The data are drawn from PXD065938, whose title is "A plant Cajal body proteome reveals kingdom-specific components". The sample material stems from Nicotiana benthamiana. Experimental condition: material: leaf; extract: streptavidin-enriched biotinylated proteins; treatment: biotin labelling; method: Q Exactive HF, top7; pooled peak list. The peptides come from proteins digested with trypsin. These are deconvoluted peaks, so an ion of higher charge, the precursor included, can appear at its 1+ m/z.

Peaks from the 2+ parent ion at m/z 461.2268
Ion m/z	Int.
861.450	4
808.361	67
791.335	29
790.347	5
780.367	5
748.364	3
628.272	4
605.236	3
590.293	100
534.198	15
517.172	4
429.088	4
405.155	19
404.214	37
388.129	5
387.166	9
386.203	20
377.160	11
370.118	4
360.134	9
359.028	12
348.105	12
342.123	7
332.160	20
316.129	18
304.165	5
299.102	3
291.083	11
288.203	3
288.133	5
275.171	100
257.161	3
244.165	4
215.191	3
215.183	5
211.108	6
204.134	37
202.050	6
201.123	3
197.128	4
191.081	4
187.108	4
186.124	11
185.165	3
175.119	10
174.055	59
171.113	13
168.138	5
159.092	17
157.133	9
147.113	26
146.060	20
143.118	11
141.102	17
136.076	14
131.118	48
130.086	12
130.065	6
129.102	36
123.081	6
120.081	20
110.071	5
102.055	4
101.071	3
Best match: IW(+31.99)WEAGK (90%)
PTMs: dioxidation on W2 | Calculated mass: 920.4392 Da | Error: -0.2 ppm | Share of listed intensity explained: 62% | Order taken from the database: none
Fragment assignments: y1 at 147.113, y2 at 204.134, y3 at 275.171, y4 at 404.214, y5 at 590.293, y6 at 808.361, b2 at 332.160, y1-H2O at 129.102, y1-NH3 at 130.086, y2-H2O at 186.124, y2-NH3 at 187.108, y3-H2O at 257.161, y4-H2O at 386.203, y6-H2O at 790.347, y6-NH3 at 791.335, a2 at 304.165, internal WE-CO at 288.133, internal WE at 316.129, internal W(+31.99)W-CO at 377.160, internal WEA at 387.166, internal W(+31.99)W at 405.155, internal W(+31.99)WE at 534.198, internal W(+31.99)WEA at 605.236, Imm-E at 102.055, Imm-W at 159.092